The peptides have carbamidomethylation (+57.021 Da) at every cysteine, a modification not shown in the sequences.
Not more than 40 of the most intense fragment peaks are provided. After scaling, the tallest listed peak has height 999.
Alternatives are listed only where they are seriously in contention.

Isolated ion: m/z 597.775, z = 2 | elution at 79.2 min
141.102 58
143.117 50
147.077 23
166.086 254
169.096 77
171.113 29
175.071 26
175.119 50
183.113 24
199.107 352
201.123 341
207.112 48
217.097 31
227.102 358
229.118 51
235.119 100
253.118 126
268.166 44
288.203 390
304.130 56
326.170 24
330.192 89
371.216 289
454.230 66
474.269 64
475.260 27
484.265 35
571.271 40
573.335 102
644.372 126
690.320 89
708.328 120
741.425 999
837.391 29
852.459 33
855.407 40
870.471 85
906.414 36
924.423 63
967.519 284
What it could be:
1. HPLSASDFSSF	0.99
Formula: C54H75N13O18; Calculated monoisotopic mass: 1193.5353 Da; Backbone bonds with an ion: 5 of 10; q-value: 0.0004; Precursor neutral mass: 1193.535 Da; Termini: one end was not made by the enzyme
Peak assignments:
* 166.086 = y(1)
* 235.119 = b(2)
* 253.118 = y(2)
* 330.192 = b(3)-18
* 690.320 = b(7)-18
* 708.328 = b(7)
* 837.391 = b(8)-18
* 855.407 = b(8)
* 924.423 = b(9)-18

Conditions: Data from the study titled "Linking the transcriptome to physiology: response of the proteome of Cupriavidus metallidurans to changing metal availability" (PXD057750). Derived from Cupriavidus metallidurans CH34. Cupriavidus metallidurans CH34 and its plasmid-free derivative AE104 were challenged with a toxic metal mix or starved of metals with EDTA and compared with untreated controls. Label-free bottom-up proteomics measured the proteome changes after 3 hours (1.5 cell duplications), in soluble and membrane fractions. Proteins were cut into peptides with trypsin. Acquisition: HCD on Orbitrap Exploris 480.